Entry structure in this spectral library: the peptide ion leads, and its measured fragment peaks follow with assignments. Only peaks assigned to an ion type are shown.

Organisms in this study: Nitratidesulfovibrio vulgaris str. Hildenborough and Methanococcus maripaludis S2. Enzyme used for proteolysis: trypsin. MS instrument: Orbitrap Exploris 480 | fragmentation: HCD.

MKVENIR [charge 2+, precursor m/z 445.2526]
> 630.36 (10000) (y5)
> 531.29 (4051) (y4)
> 175.12 (3000) (y1)
> 758.46 (2154) (y6)
> 379.73 (1920) (y6++)
> 402.25 (1897) (y3)
> 104.05 (1473) (imm M)
> 260.14 (822) (b2)
> 371.22 (772) (y6-NH3++)
> 513.28 (634) (y4-H2O)
> 102.06 (610) (imm E)
> 359.21 (475) (b3)
> 385.22 (435) (y3-NH3)
> 715.38 (408) (b6)
> 158.09 (387) (y1-NH3)
> 112.09 (377) (imm R-NH3)
> 436.24 (373) (precursor-H2O++)
> 288.20 (340) (y2)
> 436.74 (246) (precursor-NH3++)
> 613.34 (227) (y5-NH3)
> 514.27 (209) (y4-NH3)
> 243.12 (177) (b2-NH3)
Certainty: near certain

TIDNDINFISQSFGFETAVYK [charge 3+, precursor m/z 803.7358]
> 120.08 (10000) (imm F)
> 129.10 (5441) (y1-H2O)
> 187.15 (4794) (a2)
> 914.47 (4511) (y8)
> 798.06 (3833) (precursor-NH3+++)
> 1148.57 (2766) (y10)
> 797.74 (2265) (precursor-H2O+++)
> 933.43 (2094) (b8)
> 136.08 (1933) (imm Y)
> 786.38 (1782) (b7)
> 1061.55 (1705) (y9)
> 101.07 (1606) (imm Q)
> 857.45 (1438) (y7)
> 147.11 (1390) (y1)
> 1363.68 (1365) (y12)
> 310.18 (1363) (y2)
> 215.14 (1353) (b2)
> 559.24 (1214) (b5)
> 102.06 (1160) (imm E)
> 710.37 (1154) (y6)
> 581.33 (994) (y5)
> 409.25 (753) (y3)
> 654.31 (751) (b6-H2O)
Certainty: very likely

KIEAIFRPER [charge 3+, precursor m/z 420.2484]
> 565.82 (10000) (y9++)
> 509.28 (8169) (y8++)
> 414.57 (2812) (precursor-NH3+++)
> 444.76 (1725) (y7++)
> 175.12 (930) (y1)
> 687.36 (660) (y5-NH3)
> 500.28 (635) (y8-H2O++)
> 401.21 (413) (y3)
> 243.14 (257) (internal IE)
> 314.17 (251) (internal IEA)
> 120.08 (247) (imm F)
> 409.24 (242) (y6++)
> 540.29 (231) (y4-NH3)
> 800.45 (230) (y6-NH3)
> 215.14 (205) (internal IE-CO)
> 1000.52 (175) (y8-NH3)
> 352.70 (168) (y5++)
> 557.31 (165) (y4)
> 225.16 (141) (b2-NH3)
> 201.09 (140) (internal EA)
> 400.73 (130) (y6-NH3++)
> 101.11 (114) (a1)
> 214.19 (102) (a2)
Certainty: near certain